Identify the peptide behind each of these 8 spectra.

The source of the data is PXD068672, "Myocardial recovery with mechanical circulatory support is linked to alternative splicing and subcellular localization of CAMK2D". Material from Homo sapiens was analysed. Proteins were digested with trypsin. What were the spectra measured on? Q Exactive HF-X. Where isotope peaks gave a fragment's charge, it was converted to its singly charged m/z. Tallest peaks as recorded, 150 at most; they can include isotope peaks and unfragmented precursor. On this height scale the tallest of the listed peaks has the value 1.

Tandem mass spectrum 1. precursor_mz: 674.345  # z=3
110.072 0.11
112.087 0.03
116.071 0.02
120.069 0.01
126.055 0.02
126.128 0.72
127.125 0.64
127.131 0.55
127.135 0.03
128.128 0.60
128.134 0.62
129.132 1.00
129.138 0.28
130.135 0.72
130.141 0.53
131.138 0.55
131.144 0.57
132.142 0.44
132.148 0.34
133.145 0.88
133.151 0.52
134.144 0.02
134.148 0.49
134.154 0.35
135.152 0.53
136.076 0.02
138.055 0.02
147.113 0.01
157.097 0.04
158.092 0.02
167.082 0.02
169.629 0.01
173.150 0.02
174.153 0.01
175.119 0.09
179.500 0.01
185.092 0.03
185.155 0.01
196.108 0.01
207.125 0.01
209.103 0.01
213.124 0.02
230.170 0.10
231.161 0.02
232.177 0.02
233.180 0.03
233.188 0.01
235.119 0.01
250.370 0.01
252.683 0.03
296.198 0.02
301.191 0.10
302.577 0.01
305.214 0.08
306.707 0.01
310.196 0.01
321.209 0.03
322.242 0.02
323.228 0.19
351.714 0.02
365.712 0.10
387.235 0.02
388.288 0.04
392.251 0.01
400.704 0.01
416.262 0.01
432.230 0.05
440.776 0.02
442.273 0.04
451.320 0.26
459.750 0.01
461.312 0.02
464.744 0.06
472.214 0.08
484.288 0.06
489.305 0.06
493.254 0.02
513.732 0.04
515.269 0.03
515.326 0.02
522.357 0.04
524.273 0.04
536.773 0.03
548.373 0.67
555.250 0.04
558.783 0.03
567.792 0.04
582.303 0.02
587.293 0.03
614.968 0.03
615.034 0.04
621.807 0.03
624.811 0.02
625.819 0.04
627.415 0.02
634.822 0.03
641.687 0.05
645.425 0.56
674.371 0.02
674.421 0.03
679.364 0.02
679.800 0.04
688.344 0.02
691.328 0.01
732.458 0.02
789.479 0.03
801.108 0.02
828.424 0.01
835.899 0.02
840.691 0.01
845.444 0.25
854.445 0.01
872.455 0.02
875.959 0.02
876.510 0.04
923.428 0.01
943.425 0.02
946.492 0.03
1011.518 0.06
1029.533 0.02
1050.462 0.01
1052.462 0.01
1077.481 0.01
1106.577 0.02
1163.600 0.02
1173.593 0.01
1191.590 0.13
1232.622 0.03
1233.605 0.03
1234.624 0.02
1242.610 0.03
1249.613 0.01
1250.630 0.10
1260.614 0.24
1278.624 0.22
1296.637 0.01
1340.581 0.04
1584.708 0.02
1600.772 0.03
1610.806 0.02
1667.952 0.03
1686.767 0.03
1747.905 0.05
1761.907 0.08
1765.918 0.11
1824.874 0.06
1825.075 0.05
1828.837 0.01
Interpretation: (+304.21)-RAS(+79.97)EDTTSGSPPK(+304.21) (0.99)
Explained intensity: 81%
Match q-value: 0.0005
Protein: Apoptosis inhibitor 5 (API5, Q9BZZ5)
Observed mass: 2020.013 Da
Fragment assignments: imm(R-NH3) at 112.09, reporter at 126.13, reporter at 127.13, reporter at 127.13, reporter at 127.14, reporter at 128.13, reporter at 128.13, reporter at 129.13, reporter at 129.14, reporter at 130.14, reporter at 130.14, reporter at 131.14, reporter at 131.14, reporter at 132.14, reporter at 132.15, reporter at 133.15, reporter at 133.15, reporter at 134.14, reporter at 134.15, reporter at 134.15, reporter at 135.15, internal SP-CO at 157.10, internal SP-H2O at 167.08, internal SP at 185.09, b1++ at 231.16, b3-H3PO4++ at 301.19, whole tag at 305.21, b4-H3PO4++ at 365.71, y1 at 451.32, b1 at 461.31, b5++ at 472.21, b6-H2O++ at 513.73, b2-NH3 at 515.33, b7-H3PO4++ at 524.27, y2 at 548.37, b8-H3PO4++ at 567.79, y3-H2O at 627.42, precursor-H3PO4+++ at 641.69, y3 at 645.43, b10-H2O++ at 679.80, b11-H3PO4++ at 688.34, y4 at 732.46, y5 at 789.48, b5-H3PO4 at 845.44, y6 at 876.51, b5 at 943.43, b6-H3PO4 at 946.49, b9-H3PO4 at 1191.59, b10-H3PO4 at 1278.62

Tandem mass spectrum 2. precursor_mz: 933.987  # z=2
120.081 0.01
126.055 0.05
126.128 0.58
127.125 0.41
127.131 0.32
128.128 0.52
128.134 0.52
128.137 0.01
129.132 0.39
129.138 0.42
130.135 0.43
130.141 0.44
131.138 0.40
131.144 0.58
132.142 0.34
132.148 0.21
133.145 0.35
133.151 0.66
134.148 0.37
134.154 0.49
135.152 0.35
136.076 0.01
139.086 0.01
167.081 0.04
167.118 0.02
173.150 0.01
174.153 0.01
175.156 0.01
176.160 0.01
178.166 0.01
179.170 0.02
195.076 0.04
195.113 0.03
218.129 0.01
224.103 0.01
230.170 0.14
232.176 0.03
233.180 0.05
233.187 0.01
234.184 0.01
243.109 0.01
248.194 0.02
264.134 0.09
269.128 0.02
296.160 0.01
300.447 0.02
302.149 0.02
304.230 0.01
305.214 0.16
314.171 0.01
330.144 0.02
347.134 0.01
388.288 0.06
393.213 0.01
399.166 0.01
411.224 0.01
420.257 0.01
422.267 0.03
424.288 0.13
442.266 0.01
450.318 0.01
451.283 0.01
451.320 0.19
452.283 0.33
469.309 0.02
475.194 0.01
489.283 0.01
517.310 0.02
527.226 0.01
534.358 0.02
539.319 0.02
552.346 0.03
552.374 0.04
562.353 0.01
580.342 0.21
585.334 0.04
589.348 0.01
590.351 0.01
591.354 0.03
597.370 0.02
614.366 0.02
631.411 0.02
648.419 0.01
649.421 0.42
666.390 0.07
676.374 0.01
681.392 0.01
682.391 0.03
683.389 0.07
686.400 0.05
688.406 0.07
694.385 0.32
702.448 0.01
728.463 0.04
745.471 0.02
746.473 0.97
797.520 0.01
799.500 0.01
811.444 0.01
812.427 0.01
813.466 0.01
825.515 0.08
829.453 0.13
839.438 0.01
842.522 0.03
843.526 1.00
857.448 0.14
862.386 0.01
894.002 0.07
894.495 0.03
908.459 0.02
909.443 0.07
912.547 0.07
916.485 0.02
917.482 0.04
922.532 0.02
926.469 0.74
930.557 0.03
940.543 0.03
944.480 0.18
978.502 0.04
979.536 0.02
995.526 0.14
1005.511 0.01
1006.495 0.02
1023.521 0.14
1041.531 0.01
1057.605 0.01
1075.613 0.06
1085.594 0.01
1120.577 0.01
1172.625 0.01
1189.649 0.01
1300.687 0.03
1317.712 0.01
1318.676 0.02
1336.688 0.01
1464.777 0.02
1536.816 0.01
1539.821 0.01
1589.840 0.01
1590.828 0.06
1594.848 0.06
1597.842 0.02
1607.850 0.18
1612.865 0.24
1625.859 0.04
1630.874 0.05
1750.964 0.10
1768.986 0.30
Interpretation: (+304.21)-FQNYS(+79.97)PPPTK(+304.21) (0.99)
Explained intensity: 80%
Protein: E3 ubiquitin-protein ligase SH3RF2 (SH3RF2, Q8TEC5)
Observed mass: 1865.959 Da
Fragment assignments: imm(F) at 120.08, reporter at 126.13, reporter at 127.13, reporter at 127.13, reporter at 128.13, reporter at 128.13, reporter at 128.14, reporter at 129.13, reporter at 129.14, reporter at 130.14, reporter at 130.14, reporter at 131.14, reporter at 131.14, reporter at 132.14, reporter at 132.15, reporter at 133.15, reporter at 133.15, reporter at 134.15, reporter at 134.15, reporter at 135.15, imm(Y) at 136.08, internal PP-CO at 167.12, internal PP at 195.11, internal QN at 243.11, internal PPT at 296.16, whole tag at 305.21, internal PPPT at 393.21, y5++ at 422.27, a1 at 424.29, y1 at 451.32, b1 at 452.28, y2-H2O at 534.36, a2 at 552.35, b2 at 580.34, y3-H2O at 631.41, y3 at 649.42, a3 at 666.39, b3-H2O at 676.37, b3 at 694.39, y4-H2O at 728.46, y4 at 746.47, y5-H2O at 825.52, a4 at 829.45, b4-H2O at 839.44, y5 at 843.53, b4 at 857.45, y6-H3PO4 at 912.55, b5-H3PO4 at 926.47, b6-H3PO4 at 1023.52, y7-H3PO4 at 1075.61, b7-H3PO4 at 1120.58, y8-H3PO4 at 1189.65, y9-H3PO4 at 1317.71, b9-H3PO4 at 1318.68

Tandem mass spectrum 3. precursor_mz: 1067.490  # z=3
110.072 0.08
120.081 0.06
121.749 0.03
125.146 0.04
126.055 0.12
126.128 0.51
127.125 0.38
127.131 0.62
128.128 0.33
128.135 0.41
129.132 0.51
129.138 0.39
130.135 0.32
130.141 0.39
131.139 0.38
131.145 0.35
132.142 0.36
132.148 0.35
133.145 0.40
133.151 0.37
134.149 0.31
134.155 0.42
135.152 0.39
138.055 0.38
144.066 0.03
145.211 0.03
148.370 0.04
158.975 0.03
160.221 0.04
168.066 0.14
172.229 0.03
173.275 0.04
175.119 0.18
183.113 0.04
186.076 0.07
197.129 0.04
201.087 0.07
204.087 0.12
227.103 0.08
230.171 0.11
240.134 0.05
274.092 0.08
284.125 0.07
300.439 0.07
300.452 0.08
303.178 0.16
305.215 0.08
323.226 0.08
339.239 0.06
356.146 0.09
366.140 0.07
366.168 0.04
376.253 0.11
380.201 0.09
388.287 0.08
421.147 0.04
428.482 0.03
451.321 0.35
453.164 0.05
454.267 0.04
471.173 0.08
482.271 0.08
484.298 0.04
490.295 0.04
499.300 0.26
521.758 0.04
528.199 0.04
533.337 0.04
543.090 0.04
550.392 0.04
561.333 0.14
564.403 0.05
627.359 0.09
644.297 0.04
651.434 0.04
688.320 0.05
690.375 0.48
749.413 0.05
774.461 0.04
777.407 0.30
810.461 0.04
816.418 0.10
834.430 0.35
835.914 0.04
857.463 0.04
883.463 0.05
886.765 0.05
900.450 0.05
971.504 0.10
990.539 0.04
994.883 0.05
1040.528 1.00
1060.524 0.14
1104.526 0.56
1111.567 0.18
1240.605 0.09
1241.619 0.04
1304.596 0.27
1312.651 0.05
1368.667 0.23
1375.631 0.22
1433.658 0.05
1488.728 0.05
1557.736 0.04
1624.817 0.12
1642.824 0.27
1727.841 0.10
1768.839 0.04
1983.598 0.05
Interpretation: [+304.2071]-AGGAESGPEEDALSLGAEAC[+45.9877]NFM[+15.9949]QPVGAR (0.90)
Protein: Synaptopodin 2-like protein (SYNPO2L, Q9H987)
Observed mass: 3199.448 Da
Fragment assignments: imm(F) at 120.08, reporter at 126.13, reporter at 127.13, reporter at 127.13, reporter at 128.13, reporter at 128.14, reporter at 129.13, reporter at 129.14, reporter at 130.14, reporter at 130.14, reporter at 131.14, reporter at 131.15, reporter at 132.14, reporter at 132.15, reporter at 133.15, reporter at 133.15, reporter at 134.15, reporter at 134.16, reporter at 135.15, y1 at 175.12, internal GPE at 284.13, y3 at 303.18, whole tag at 305.22, internal PEE at 356.15, b1 at 376.25, internal PEED at 471.17, y5-NH3 at 482.27, b3 at 490.30, y5 at 499.30, a4 at 533.34, b4 at 561.33, y6 at 627.36, b5 at 690.38, a6 at 749.41, b6 at 777.41, b7-H2O at 816.42, b7 at 834.43, y8-CH4SO at 857.46, y9-CH4SO at 971.50, b9 at 1060.52, b11 at 1304.60, b12 at 1375.63, b13 at 1488.73, b14-H2O at 1557.74, b16-H2O at 1727.84

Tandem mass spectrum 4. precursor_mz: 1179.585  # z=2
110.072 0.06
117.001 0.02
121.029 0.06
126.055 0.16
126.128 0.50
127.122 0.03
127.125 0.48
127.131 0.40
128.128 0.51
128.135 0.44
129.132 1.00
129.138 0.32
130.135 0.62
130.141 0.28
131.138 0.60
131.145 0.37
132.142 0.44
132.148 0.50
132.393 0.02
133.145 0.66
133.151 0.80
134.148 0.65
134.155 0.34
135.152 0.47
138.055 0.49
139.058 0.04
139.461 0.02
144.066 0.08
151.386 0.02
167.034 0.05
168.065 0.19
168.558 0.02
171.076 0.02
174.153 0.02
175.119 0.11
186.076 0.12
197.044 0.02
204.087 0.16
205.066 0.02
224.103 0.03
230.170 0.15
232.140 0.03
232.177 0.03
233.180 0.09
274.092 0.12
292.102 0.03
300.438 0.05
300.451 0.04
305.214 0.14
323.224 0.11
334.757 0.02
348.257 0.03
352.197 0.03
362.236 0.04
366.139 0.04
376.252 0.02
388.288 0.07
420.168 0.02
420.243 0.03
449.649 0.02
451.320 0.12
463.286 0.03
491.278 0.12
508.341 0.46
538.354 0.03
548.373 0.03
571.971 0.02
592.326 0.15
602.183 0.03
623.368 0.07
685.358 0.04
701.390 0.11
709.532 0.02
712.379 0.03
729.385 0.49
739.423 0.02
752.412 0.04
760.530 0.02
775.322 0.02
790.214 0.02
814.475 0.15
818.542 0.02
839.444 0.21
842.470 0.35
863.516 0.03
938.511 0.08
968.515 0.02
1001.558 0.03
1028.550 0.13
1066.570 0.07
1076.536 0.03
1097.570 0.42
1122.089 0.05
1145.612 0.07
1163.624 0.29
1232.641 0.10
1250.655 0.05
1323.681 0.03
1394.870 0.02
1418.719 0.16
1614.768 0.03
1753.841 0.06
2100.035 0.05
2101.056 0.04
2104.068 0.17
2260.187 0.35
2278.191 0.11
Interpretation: (+304.21)-GETHLWS(+79.97)PQVSEDGK(+304.21) (0.99)
Explained intensity: 77%
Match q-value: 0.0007
Protein: PDZ and LIM domain protein 3 (PDLIM3, Q53GG5)
Observed mass: 2357.155 Da
Fragment assignments: imm(H) at 110.07, reporter at 126.13, reporter at 127.12, reporter at 127.13, reporter at 127.13, reporter at 128.13, reporter at 128.14, reporter at 129.13, reporter at 129.14, reporter at 130.14, reporter at 130.14, reporter at 131.14, reporter at 131.15, reporter at 132.14, reporter at 132.15, reporter at 133.15, reporter at 133.15, reporter at 134.15, reporter at 134.16, reporter at 135.15, whole tag at 305.21, internal THL at 352.20, b1 at 362.24, y1 at 451.32, a2 at 463.29, b2 at 491.28, y2 at 508.34, b3 at 592.33, y3 at 623.37, a4 at 701.39, b4 at 729.39, y4 at 752.41, a5 at 814.48, y5 at 839.44, b5 at 842.47, y6 at 938.51, b6 at 1028.55, y7 at 1066.57, b7-H3PO4 at 1097.57, y8-H2O at 1145.61, y8 at 1163.62, y9-H3PO4 at 1232.64, y10-H3PO4 at 1418.72

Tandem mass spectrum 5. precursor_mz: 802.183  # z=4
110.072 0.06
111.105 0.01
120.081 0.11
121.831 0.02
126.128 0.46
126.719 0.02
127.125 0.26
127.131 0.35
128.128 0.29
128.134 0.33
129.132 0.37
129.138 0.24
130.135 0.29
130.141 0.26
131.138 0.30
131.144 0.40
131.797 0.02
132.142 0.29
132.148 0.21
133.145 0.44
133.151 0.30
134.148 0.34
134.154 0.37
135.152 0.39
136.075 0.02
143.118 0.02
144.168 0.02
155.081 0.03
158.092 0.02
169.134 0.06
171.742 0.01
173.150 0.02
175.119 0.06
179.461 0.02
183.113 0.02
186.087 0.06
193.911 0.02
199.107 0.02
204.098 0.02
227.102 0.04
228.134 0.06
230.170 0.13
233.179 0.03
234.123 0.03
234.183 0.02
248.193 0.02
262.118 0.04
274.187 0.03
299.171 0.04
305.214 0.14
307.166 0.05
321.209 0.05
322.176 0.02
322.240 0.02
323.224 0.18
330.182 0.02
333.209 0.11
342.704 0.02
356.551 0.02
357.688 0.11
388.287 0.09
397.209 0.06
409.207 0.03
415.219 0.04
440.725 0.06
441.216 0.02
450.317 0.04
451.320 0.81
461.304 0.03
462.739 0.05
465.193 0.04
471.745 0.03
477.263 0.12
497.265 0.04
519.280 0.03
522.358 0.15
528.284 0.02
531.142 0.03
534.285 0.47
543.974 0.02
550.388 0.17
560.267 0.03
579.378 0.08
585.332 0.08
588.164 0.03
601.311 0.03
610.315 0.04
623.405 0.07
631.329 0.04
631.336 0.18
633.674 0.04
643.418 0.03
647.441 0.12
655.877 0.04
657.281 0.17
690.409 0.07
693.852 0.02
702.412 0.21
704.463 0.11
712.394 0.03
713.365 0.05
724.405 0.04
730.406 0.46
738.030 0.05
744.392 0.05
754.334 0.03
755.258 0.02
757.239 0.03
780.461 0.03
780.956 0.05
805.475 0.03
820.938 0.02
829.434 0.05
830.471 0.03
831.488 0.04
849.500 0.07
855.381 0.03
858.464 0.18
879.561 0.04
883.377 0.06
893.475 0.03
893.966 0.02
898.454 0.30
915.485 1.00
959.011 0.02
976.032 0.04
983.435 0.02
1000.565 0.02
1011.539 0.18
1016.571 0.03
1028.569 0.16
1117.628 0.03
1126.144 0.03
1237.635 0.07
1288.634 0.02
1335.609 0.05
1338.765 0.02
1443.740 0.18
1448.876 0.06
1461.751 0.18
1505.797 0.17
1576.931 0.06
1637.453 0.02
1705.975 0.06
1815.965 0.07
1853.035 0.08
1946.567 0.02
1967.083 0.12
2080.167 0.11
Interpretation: (+304.21)-GDGPVQGIINFEQK(+304.21)ES(+79.97)NGPVK(+304.21) (0.99)
Explained intensity: 72%
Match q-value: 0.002
Protein: Superoxide dismutase [Cu-Zn] (SOD1, P00441)
Observed mass: 3204.703 Da
Fragment assignments: imm(F) at 120.08, reporter at 126.13, reporter at 127.13, reporter at 127.13, reporter at 128.13, reporter at 128.13, reporter at 129.13, reporter at 129.14, reporter at 130.14, reporter at 130.14, reporter at 131.14, reporter at 131.14, reporter at 132.14, reporter at 132.15, reporter at 133.15, reporter at 133.15, reporter at 134.15, reporter at 134.15, reporter at 135.15, internal GP at 155.08, internal QG-CO at 158.09, internal QG at 186.09, internal VQ at 228.13, internal NF-CO at 234.12, internal NF at 262.12, internal QGI at 299.17, whole tag at 305.21, y1 at 451.32, b2 at 477.26, b3 at 534.29, y2 at 550.39, b4 at 631.34, y3 at 647.44, internal EQK(+304.21) at 690.41, a5 at 702.41, y4 at 704.46, b5-H2O at 712.39, b5 at 730.41, a6 at 830.47, b6 at 858.46, y10-H2O++ at 893.48, b7-NH3 at 898.45, b7 at 915.49, b8-NH3 at 1011.54, y7-H3PO4 at 1016.57, b8 at 1028.57, y8-H3PO4 at 1448.88, y9-H3PO4 at 1576.93, y10-H3PO4 at 1705.98, y11-H3PO4 at 1853.04, y12-H3PO4 at 1967.08, y13-H3PO4 at 2080.17

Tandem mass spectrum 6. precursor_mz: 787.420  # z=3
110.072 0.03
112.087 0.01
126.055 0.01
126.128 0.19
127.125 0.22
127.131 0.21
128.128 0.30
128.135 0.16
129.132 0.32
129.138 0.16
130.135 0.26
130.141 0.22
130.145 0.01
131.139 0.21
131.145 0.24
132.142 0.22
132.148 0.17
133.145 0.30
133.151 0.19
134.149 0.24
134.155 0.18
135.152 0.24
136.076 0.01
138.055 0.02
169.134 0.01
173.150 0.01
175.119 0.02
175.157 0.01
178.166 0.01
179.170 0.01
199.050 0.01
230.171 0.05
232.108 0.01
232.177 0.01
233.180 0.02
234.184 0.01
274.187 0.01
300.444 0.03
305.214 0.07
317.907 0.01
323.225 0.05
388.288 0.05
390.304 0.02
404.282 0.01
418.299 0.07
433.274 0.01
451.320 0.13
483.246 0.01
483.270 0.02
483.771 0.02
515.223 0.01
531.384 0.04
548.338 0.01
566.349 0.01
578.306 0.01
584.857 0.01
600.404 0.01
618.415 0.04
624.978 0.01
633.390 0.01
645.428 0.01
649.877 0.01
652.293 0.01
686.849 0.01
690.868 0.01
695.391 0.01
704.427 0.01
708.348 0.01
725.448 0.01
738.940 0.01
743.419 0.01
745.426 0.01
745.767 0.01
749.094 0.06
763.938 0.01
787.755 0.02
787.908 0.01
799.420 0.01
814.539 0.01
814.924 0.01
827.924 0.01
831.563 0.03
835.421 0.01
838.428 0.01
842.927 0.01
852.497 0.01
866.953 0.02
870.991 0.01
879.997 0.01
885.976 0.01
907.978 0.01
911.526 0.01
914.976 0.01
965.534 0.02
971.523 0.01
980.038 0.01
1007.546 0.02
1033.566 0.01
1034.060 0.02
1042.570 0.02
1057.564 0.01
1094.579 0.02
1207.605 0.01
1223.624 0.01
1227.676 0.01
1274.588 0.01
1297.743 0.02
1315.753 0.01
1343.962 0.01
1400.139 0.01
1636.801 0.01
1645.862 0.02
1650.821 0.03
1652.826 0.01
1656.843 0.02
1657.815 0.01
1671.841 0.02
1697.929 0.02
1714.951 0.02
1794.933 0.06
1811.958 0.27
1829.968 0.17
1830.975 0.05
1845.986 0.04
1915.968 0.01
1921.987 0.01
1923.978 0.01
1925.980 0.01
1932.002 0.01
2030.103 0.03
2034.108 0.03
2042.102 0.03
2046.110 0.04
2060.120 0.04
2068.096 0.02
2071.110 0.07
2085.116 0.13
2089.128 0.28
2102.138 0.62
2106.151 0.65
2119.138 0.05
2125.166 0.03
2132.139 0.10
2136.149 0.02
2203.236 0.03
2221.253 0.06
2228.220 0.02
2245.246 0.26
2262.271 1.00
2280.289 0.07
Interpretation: (+304.21)-LLSPVS(+79.97)REENREDK(+304.21) (0.90)
Explained intensity: 50%
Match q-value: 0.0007
Protein: Liprin-alpha-4 (PPFIA4, O75335)
Observed mass: 2359.238 Da
Fragment assignments: imm(R-NH3) at 112.09, reporter at 126.13, reporter at 127.13, reporter at 127.13, reporter at 128.13, reporter at 128.14, reporter at 129.13, reporter at 129.14, reporter at 130.14, reporter at 130.14, reporter at 130.15, reporter at 131.14, reporter at 131.15, reporter at 132.14, reporter at 132.15, reporter at 133.15, reporter at 133.15, reporter at 134.15, reporter at 134.16, reporter at 135.15, whole tag at 305.21, a1 at 390.30, b1 at 418.30, y1 at 451.32, y5++ at 483.27, y5++ iso1 at 483.77, b2 at 531.38, y2-H2O at 548.34, y2 at 566.35, b8-H3PO4++ at 584.86, b3-H2O at 600.40, b3 at 618.42, y3 at 695.39, b5 at 814.54, y5 at 965.53, y6 at 1094.58, y7 at 1223.62, b9-H3PO4 at 1297.74, b13-H3PO4 at 1811.96

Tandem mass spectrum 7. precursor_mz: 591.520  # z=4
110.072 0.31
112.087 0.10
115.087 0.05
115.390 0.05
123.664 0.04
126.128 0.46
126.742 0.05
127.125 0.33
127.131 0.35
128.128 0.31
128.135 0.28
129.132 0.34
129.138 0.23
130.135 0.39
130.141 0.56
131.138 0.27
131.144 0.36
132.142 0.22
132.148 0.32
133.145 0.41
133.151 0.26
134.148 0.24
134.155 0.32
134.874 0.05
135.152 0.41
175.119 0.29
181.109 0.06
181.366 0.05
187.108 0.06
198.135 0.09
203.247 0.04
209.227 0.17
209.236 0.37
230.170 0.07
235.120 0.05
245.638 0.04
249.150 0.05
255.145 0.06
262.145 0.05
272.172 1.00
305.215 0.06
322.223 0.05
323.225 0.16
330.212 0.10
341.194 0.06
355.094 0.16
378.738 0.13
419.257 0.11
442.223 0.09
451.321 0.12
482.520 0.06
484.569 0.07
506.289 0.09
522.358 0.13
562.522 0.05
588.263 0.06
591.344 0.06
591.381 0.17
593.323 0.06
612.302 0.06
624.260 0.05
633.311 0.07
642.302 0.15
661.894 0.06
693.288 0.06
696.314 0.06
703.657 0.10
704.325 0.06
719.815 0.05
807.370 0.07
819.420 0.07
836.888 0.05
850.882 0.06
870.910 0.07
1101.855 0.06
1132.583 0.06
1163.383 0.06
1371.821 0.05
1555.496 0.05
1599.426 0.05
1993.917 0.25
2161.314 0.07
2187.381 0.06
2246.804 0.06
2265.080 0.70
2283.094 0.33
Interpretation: (+304.21)-NSSPEDRYEEQERS(+79.97)PR (0.99)
Explained intensity: 62%
Protein: Pre-mRNA-splicing factor CWC22 homolog (CWC22, Q9HCG8)
Observed mass: 2362.051 Da
Fragment assignments: imm(R-NH3) at 112.09, reporter at 126.13, reporter at 127.13, reporter at 127.13, reporter at 128.13, reporter at 128.14, reporter at 129.13, reporter at 129.14, reporter at 130.14, reporter at 130.14, reporter at 131.14, reporter at 131.14, reporter at 132.14, reporter at 132.15, reporter at 133.15, reporter at 133.15, reporter at 134.15, reporter at 134.16, reporter at 135.15, y1 at 175.12, y4-H3PO4++ at 249.15, y2-NH3 at 255.15, y2 at 272.17, whole tag at 305.22, y3-H3PO4 at 341.19, b1 at 419.26, y7-H3PO4++ at 442.22, b2 at 506.29, b3 at 593.32, b13+++ at 642.30, b5 at 819.42, y13-H3PO4++ at 836.89, b14-H3PO4 at 1993.92

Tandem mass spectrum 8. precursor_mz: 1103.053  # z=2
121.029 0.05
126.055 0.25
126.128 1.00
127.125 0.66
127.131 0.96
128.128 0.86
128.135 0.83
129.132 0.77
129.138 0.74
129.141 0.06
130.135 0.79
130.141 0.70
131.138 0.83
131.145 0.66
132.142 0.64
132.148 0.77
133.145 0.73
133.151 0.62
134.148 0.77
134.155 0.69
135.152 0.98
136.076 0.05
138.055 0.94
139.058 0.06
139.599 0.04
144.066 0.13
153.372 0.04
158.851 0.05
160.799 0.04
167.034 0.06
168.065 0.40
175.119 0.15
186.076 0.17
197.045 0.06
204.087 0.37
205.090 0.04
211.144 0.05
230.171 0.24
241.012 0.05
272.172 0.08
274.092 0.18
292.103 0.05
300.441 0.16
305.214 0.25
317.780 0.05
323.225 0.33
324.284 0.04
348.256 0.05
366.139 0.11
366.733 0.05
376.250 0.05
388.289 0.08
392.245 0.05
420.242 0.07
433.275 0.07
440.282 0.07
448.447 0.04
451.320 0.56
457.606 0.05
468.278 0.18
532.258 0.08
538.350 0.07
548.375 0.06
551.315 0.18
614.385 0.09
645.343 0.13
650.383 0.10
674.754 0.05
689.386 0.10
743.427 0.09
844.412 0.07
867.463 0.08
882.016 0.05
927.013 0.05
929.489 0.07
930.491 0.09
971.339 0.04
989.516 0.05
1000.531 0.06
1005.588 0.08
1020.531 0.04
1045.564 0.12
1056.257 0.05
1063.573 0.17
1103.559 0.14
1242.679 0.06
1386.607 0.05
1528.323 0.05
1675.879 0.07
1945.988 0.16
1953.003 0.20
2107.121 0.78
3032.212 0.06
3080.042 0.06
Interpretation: (+304.21)-YT(+79.97)VTDLQAGEEYK(+304.21) (0.85) / (+304.21)-YTVT(+79.97)DLQAGEEYK(+304.21) (0.10)
Explained intensity: 67%
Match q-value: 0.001
Protein: Titin (TTN, Q8WZ42)
Observed mass: 2204.091 Da
Fragment assignments (best match): reporter at 126.13, reporter at 127.13, reporter at 127.13, reporter at 128.13, reporter at 128.14, reporter at 129.13, reporter at 129.14, reporter at 129.14, reporter at 130.14, reporter at 130.14, reporter at 131.14, reporter at 131.15, reporter at 132.14, reporter at 132.15, reporter at 133.15, reporter at 133.15, reporter at 134.15, reporter at 134.16, reporter at 135.15, imm(Y) at 136.08, whole tag at 305.21, a1 at 440.28, y1 at 451.32, b1 at 468.28, b2-H3PO4 at 551.32, y2 at 614.39, b3-H3PO4 at 650.38, y3 at 743.43, y5 at 929.49, y6 at 1000.53